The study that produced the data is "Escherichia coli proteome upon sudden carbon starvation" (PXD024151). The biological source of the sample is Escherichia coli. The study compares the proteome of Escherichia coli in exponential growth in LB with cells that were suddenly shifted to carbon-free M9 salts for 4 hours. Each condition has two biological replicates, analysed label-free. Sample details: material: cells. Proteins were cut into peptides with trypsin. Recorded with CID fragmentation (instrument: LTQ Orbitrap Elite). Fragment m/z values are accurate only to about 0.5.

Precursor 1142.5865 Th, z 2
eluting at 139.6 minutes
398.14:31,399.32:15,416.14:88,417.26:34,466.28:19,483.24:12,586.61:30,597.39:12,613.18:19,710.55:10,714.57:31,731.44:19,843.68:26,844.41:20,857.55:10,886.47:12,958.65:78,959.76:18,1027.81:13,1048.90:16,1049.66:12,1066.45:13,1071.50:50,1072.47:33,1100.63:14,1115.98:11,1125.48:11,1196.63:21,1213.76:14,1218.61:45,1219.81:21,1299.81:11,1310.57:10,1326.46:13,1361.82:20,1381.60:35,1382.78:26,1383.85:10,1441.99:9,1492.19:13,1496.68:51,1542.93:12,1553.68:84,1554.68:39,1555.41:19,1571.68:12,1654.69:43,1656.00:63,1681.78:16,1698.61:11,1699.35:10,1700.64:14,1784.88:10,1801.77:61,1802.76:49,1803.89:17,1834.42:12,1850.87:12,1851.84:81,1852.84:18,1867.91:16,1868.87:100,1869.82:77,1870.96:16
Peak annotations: 416.14: y4; 714.57: y7; 958.65: y9; 1071.50: y10; 1218.61: y11; 1381.60: y12; 1496.68: y13; 1553.68: y14; 1654.69: y15; 1801.77: y16; 483.24: b5; 731.44: b7; 1066.45: b10; 1213.76: b11; 1326.46: b12; 1698.61: b15; 1868.87: b17; 1784.88: y16-17; 466.28: b5-17; 613.18: b6-17; 886.47: b9-17; 1196.63: b11-17; 1681.78: b15-17; 1850.87: b17-18; 1851.84: b17-17; 417.26: y4 isotope; 959.76: y9 isotope; 1072.47: y10 isotope; 1219.81: y11 isotope; 1382.78: y12 isotope; 1554.68: y14 isotope; 1802.76: y16 isotope; 1852.84: b17-17 isotope; 1869.82: b17 isotope
Interpretation: NGVLVFTGDYFLDEQGLPTAK
How sure: 99%
Elemental formula: C105H158N24O33
Mass error: +7.1 ppm
Explained intensity: 72%
Cleavages seen: 11 of 20
From protein: Protein YciN (yciN, P0AB63)
Stretches of unproven order: N1-V5, D13-E14, G16-L17, P18-K21